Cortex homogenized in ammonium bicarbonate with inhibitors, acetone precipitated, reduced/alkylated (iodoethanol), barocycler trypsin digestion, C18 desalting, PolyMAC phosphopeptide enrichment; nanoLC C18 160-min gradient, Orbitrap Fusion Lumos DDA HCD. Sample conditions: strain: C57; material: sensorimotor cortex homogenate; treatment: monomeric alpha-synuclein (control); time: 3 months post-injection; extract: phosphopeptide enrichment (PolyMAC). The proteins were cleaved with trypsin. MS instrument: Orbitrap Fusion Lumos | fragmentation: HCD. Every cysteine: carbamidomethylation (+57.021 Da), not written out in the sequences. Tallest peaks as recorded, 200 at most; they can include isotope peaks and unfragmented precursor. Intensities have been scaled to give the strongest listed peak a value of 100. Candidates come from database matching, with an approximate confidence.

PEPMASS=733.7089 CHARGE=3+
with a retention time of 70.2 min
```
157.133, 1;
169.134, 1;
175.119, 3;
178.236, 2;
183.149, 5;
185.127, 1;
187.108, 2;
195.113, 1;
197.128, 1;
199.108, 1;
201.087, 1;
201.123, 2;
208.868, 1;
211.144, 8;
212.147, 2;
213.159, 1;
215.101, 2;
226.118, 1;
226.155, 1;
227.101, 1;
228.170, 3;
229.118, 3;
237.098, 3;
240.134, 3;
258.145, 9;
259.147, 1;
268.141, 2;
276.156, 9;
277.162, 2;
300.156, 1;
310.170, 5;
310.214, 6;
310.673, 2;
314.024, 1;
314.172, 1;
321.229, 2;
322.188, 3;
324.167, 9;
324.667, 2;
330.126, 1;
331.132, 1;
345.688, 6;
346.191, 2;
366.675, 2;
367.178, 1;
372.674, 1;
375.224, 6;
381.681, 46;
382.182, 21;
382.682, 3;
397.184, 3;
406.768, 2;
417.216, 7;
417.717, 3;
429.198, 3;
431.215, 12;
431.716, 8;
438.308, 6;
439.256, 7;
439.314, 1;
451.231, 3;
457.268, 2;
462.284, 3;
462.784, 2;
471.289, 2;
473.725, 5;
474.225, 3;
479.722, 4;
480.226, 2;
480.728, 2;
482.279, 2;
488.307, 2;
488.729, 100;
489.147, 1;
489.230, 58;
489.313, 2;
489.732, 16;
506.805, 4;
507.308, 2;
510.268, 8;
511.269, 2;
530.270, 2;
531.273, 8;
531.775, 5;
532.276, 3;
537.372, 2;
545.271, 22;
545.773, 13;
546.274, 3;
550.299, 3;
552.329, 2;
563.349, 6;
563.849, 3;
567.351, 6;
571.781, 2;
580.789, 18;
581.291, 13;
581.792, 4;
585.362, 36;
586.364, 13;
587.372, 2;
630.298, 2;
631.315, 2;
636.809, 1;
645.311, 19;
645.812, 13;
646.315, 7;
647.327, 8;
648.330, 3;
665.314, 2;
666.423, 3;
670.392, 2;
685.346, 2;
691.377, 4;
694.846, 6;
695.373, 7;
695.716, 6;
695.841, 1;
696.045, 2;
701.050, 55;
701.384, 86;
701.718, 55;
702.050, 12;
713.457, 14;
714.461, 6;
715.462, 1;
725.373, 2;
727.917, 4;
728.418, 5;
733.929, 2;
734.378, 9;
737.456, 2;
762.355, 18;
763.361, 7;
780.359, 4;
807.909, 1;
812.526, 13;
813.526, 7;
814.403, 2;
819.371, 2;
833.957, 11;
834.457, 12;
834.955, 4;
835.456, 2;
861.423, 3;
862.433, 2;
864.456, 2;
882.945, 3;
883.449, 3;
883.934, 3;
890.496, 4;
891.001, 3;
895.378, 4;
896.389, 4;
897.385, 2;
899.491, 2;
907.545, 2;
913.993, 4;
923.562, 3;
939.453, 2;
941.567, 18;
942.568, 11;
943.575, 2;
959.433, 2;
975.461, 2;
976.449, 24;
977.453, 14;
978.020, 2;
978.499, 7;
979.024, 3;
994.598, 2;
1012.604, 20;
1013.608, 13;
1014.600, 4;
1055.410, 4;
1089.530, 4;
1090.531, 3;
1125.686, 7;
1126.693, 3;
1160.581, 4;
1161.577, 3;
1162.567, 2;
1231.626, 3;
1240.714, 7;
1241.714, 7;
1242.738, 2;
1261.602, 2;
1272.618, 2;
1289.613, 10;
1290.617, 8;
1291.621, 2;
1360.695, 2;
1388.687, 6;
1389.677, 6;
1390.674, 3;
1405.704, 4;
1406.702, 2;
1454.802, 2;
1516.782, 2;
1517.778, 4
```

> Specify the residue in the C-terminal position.
Lysine, written K.

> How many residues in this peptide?
Residue count: 18.

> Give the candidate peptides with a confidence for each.
[Acetyl]-S[Phospho]RELHDVDLAEVKPLVEK, very high, 99%

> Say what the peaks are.
b8-H3PO4^2+ 488.729 | parent-H3PO4^3+ isotope 701.384 | b8-H3PO4^2+ isotope 489.230 | parent-H3PO4^3+ 701.050 | parent-H3PO4^3+ 2nd isotope 701.718 | b6-H3PO4^2+ 381.681 | y5 585.362 | b8-H3PO4 976.449 | b9-H3PO4^2+ 545.271 | b6-H3PO4^2+ isotope 382.182 | y9 1012.604 | b11-H3PO4^2+ 645.311 | y8 941.567 | b6-H3PO4 762.355 | b10-H3PO4^2+ 580.789 | b8-H3PO4^2+ 2nd isotope 489.732 | y6 713.457 | b8-H3PO4 isotope 977.453 | b9-H3PO4^2+ isotope 545.773 | y7 812.526 | b10-H3PO4^2+ isotope 581.291 | b11-H3PO4^2+ isotope 645.812 | y5 isotope 586.364 | y9 isotope 1013.608 | parent-H3PO4^3+ 3rd isotope 702.050 | b7-H3PO4^2+ 431.215 | y8 isotope 942.568 | b11-H3PO4 1289.613 | b5-H3PO4^2+ 324.167 | y2 276.156 | y2-H2O 258.145 | b5-H3PO4 647.327 | b4-H3PO4 510.268 | b11-H3PO4 isotope 1290.617 | b7-H3PO4^2+ isotope 431.716 | internal PL 211.144 | y7 isotope 813.526 | b11-H3PO4^2+ 2nd isotope 646.315 | y11 isotope 1241.714 | y11 1240.714 | internal PLVE 439.256 | b6-H3PO4 isotope 763.361 | y10 1125.686 | y5-H2O 567.351 | y6 isotope 714.461 | y10^2+ 563.349 | b12-H3PO4 1388.687 | y3 375.224 | b12-H3PO4^2+ 694.846 | internal PLV 310.214 | internal VKPL 438.308 | y13^2+ isotope 728.418 | internal PL-CO 183.149 | y9^2+ 506.805 | b9-H3PO4 1089.530 | y13^2+ 727.917 | b10-H3PO4^2+ 2nd isotope 581.792 | b10-H3PO4 1160.581 | b9-H3PO4 isotope 1090.531 | y10^2+ isotope 563.849 | b7-H3PO4 861.423 | b6-H3PO4^2+ 2nd isotope 382.682 | b10-H3PO4 isotope 1161.577 | internal VK 228.170 | internal DL 229.118 | y10 isotope 1126.693 | y8-H2O 923.562 | b3-H3PO4 397.184 | b5-H3PO4 isotope 648.330 | b9-H3PO4^2+ 2nd isotope 546.274 | internal DLAE 429.198 | y8-H2O^2+ 462.284 | internal DL-CO 201.123 | b7-H3PO4 isotope 862.433 | y9^2+ isotope 507.308 | y7^2+ 406.768 | b17-H3PO4^2+ 978.020 | b4-H3PO4 isotope 511.269 | b11-H3PO4 2nd isotope 1291.621 | y9-H2O 994.598 | b5-H3PO4^2+ isotope 324.667 | internal DV-CO 187.108 | y13 1454.802 | y4 488.307 | y8^2+ 471.289 | y8-H2O^2+ isotope 462.784 | y8 2nd isotope 943.575 | internal PL isotope 212.147 | b2-H3PO4 268.141 | y5 2nd isotope 587.372 | y12^2+ 670.392 | internal DV 215.101 | b13-H3PO4 1516.782 | y2 isotope 277.162 | internal DLA 300.156 | y2-H2O isotope 259.147 | internal LA-CO 157.133 | internal VKPL isotope 439.314 | internal KP 226.155 | y6 2nd isotope 715.462 | internal AE 201.087 | internal LAE 314.172 | internal LA 185.127 | internal LV 213.159

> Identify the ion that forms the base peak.
The m/z 488.729 peak is b8-H3PO4^2+, meaning the first 8 residues (SRELHDVD), charge 2+ after loss of phosphoric acid.

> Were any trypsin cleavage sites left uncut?
Missed sites: 1, after R2.

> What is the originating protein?
Protein NDRG1 (Ndrg1, Q62433), residues 2 to 19.